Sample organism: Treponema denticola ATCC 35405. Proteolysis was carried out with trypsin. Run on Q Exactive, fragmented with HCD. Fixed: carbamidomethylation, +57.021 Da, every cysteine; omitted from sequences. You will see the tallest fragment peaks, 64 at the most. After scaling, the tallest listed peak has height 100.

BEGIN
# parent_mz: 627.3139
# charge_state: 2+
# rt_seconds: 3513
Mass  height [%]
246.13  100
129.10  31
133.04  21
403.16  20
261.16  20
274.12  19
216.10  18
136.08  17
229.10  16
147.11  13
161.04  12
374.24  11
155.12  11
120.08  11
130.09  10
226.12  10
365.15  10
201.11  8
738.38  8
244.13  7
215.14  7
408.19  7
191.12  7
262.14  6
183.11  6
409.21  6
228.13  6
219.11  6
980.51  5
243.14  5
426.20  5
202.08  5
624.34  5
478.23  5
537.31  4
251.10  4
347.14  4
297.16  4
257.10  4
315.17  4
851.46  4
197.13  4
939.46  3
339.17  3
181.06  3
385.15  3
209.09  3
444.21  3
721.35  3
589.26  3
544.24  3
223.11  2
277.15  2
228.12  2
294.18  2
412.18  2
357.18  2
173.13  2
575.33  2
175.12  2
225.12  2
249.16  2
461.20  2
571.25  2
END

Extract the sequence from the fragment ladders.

Precursor m/z 627.3139, charge 2+, neutral mass 1252.613 Da.

The y series goes from the C-terminus, and its starting value is water plus a proton (19.018):
y1 147.11: +128.09 = K
y2 261.16: +114.05 = N
y3 374.24: +113.08 = L/I
y4 537.31: +163.07 = Y
y5 624.34: +87.03 = S
y6 738.38: +114.04 = N
y7 851.46: +113.08 = L/I
y8 980.51: +129.05 = E
Remaining mass between the last y ion and MH+: 273.11 = a gap that could be C(+57.02) + L/I, or S + W

The b ions, taken from the N-terminus, build up from a proton (1.007):
b2 274.12: +273.11 = a gap that could be C(+57.02) + L/I, or S + W
b3 403.16: +129.04 = E

Result: [gap 273.11]ELNSYLNK, incomplete where a mass is shown. Each L may be isoleucine.

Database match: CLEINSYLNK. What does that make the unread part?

273.11 Da is C(+57.02)L, whose residues add up to 273.115.
Calculated mass 1252.612 Da; observed 1252.613 Da.

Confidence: very high, 99%
Explained peaks:
  246.13 a2
  129.10 y1-H2O
  133.04 a1
  403.16 b3
  261.16 y2
  274.12 b2
  136.08 imm. Y
  147.11 y1
  374.24 y3
  130.09 y1-NH3
  365.15 internal-NSY
  738.38 y6
  244.13 y2-NH3
  215.14 internal-LE-CO
  228.13 internal-IN
  980.51 y8
  243.14 internal-LE
  202.08 internal-NS
  624.34 y5
  478.23 internal-INSY
  537.31 y4
  251.10 internal-SY
  347.14 internal-NSY-H2O
  297.16 internal-INS-H2O
  315.17 internal-INS
  851.46 y7
  339.17 internal-EIN-H2O
  385.15 b3-H2O
  444.21 internal-EINS
  721.35 y6-NH3
  223.11 internal-SY-CO
  277.15 internal-YL
  357.18 internal-EIN
  225.12 internal-LE-H2O
  249.16 internal-YL-CO